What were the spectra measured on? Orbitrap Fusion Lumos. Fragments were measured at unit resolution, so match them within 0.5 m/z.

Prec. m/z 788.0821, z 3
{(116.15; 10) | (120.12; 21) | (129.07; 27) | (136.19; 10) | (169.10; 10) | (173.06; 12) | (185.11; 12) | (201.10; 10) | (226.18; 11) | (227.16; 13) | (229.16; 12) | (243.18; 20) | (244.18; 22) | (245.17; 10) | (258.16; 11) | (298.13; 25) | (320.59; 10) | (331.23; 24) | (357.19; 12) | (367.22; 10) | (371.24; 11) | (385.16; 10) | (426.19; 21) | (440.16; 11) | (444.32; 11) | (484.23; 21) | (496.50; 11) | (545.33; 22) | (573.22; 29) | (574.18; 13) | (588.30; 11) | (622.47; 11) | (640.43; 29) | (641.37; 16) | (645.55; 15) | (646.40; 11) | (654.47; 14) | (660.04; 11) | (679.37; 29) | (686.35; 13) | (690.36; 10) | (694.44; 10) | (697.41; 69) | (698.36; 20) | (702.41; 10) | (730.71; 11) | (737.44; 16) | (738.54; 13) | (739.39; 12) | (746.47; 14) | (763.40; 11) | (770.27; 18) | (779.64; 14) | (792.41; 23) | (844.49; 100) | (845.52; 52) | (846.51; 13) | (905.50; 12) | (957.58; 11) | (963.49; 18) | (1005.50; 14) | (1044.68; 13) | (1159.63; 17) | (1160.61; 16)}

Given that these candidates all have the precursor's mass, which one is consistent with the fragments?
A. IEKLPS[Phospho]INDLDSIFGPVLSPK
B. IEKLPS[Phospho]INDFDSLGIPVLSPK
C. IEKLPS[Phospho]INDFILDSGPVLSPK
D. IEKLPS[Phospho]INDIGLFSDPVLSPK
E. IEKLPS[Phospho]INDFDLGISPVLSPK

A. Count the b and y ions that match: 16 for A, 10 for B, 11 for C, 11 for D and 10 for E.

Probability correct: 0.99
Ion assignments: 844.49 -> y8; 697.41 -> y7; 845.52 -> y8 isotope; 640.43 -> y6; 679.37 -> y7-18; 129.07 -> y1-18; 331.23 -> y3; 244.18 -> y2; 484.23 -> b4; 120.12 -> Imm-F; 243.18 -> b2; 698.36 -> y7 isotope; 1159.63 -> y11; 641.37 -> y6 isotope; 654.47 -> b12-98^2+; 1044.68 -> y10; 227.16 -> y2-17; 444.32 -> y4; 226.18 -> y2-18; 371.24 -> b3; 660.04 -> b11^2+; 763.40 -> b7-98; 957.58 -> y9; 694.44 -> y13^2+ or b12-18^2+